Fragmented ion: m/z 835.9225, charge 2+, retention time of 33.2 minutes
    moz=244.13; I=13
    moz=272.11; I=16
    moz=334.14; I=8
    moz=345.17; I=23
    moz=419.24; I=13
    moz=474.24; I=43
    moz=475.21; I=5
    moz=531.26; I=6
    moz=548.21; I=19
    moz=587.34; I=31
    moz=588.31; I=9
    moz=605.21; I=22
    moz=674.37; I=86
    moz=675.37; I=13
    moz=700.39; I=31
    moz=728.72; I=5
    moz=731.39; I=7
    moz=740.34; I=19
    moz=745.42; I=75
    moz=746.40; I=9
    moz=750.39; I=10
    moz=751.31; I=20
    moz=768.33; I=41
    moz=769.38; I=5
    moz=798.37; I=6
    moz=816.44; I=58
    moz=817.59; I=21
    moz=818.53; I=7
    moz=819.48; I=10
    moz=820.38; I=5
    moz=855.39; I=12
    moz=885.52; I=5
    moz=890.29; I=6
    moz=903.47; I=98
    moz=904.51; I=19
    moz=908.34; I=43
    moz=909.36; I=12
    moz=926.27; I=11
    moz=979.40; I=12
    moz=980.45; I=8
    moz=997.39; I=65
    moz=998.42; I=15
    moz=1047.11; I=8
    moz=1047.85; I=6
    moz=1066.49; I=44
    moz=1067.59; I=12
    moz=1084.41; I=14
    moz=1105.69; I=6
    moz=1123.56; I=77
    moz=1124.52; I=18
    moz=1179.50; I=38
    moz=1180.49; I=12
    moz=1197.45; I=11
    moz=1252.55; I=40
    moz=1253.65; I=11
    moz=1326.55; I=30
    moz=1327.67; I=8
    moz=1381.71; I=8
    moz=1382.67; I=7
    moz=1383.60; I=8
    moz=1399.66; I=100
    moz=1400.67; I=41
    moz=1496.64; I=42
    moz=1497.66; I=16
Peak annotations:
244.13 → a2+
272.11 → b2+
345.17 → y3+
419.24 → b3+
474.24 → y4+
475.21 → y4+ 13C
531.26 → b4-NH3+
548.21 → b4+
587.34 → y5+
588.31 → y5+ 13C
605.21 → b5+
674.37 → y6+
675.37 → y6+ 13C
700.39 → y13++
740.34 → a6+
745.42 → y7+
746.40 → y7+ 13C
750.39 → b6-H2O+
751.31 → b6-NH3+
768.33 → b6+
769.38 → b6+ 13C
798.37 → y8-H2O+
816.44 → y8+
817.59 → y8+ 13C
855.39 → b7+
885.52 → y9-H2O+
903.47 → y9+
904.51 → y9+ 13C
908.34 → b8-H2O+
909.36 → b8-H2O+ 13C
926.27 → b8+
979.40 → b9-H2O+
997.39 → b9+
998.42 → b9+ 13C
1066.49 → y10+
1067.59 → y10+ 13C
1084.41 → b10+
1105.69 → y11-H2O+
1123.56 → y11+
1124.52 → y11+ 13C
1179.50 → b11-H2O+
1180.49 → b11-H2O+ 13C
1197.45 → b11+
1252.55 → y12+
1253.65 → y12+ 13C
1326.55 → b12+
1327.67 → b12+ 13C
1381.71 → y13-H2O+
1383.60 → b13+
1399.66 → y13+
1400.67 → y13+ 13C
1496.64 → b14+
1497.66 → b14+ 13C
Sequence: (cam)-TIFEGYSAASIEGIR 65% / anything else 35%
Precursor neutral mass: 1669.830 Da

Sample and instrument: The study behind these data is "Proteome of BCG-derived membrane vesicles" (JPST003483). The origin of the sample is Mycobacterium tuberculosis variant bovis BCG. Digestion protease: trypsin. Data were collected on LTQ Orbitrap Velos Pro. Fragment masses are of low resolution, good to about 0.5 m/z.